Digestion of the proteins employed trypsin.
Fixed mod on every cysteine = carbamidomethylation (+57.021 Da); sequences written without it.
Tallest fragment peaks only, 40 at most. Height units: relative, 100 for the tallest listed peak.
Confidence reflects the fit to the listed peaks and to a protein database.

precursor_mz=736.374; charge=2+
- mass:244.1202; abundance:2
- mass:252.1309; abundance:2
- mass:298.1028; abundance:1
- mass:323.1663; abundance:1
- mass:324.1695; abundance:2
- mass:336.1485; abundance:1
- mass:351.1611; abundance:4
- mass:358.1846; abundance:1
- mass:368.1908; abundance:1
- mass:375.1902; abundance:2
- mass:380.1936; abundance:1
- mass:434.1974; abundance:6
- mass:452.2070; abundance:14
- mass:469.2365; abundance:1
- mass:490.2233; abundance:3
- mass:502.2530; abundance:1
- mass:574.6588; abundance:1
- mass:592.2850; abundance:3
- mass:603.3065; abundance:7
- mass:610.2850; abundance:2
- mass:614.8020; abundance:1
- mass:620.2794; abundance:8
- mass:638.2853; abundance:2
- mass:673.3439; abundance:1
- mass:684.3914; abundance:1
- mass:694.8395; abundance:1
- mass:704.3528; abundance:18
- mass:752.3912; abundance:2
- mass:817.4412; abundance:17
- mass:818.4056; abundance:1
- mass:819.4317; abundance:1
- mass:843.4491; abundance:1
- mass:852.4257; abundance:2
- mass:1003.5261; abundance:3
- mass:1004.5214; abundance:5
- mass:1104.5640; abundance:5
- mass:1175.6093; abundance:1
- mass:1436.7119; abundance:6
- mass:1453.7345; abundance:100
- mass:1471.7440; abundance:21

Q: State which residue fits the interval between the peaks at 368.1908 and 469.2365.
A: The peaks are 101.0457 apart, matching threonine (T) with residue mass 101.0477.

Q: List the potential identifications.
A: QPAATWLTLDEAR
Reliability: high, 99%

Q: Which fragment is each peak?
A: [(351.16, "b(4)-NH3"), (368.19, "b(4)"), (452.21, "b(5)-NH3"), (469.24, "b(5)"), (490.22, "y(4)"), (603.31, "y(5)"), (638.29, "b(6)-NH3"), (704.35, "y(6)"), (817.44, "y(7)"), (852.43, "b(8)-NH3"), (1003.53, "y(8)"), (1104.56, "y(9)"), (1175.61, "y(10)"), (1471.74, "p")]

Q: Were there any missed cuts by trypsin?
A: No site was missed.